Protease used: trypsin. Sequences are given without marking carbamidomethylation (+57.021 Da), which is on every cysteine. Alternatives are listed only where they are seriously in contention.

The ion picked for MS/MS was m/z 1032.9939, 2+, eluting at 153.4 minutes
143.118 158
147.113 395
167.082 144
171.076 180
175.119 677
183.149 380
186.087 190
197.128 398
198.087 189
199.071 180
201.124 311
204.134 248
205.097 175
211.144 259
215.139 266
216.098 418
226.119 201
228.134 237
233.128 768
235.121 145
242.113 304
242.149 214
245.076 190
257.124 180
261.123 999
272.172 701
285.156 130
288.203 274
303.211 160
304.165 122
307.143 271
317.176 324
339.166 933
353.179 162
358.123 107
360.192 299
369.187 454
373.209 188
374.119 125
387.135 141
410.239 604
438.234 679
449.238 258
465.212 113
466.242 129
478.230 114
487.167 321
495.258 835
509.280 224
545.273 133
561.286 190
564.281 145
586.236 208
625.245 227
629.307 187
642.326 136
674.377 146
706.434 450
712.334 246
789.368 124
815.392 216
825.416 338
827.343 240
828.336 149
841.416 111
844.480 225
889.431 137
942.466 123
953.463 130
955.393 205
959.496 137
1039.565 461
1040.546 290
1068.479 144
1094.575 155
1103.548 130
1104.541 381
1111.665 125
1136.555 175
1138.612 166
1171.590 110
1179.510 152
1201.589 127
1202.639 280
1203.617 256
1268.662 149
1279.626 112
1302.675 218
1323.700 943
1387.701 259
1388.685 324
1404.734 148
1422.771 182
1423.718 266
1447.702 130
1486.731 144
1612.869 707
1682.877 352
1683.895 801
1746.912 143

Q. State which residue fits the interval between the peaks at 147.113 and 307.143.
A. It works out to 160.030, which fits cysteine (C) with carbamidomethylation (residue mass 160.031).

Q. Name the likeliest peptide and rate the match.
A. (pyro)-QLNVGFVQQIQTTCSACK
Probability correct: 0.99

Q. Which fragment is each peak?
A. 147.113 is y1+, 307.143 is y2+, 465.212 is y4+, 625.245 is y5+, 827.343 is y7+, 955.393 is y8+, 1068.479 is y9+, 712.334 is y12++, 339.166 is b3+, 438.234 is b4+, 495.258 is b5+, 642.326 is b6+, 1179.510 is y10-NH3+, 478.230 is b5-NH3+, 1423.718 is b13-NH3+, 197.128 is a2+, 410.239 is a4+

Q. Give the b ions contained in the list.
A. b3, b4, b5 and b6.

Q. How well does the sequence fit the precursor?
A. Theoretical m/z 1032.9957; mass error -1.7 ppm.

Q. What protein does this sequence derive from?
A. Putative hsp40, subfamily A, members 1,2,4 (G4V805), residues 164 to 181.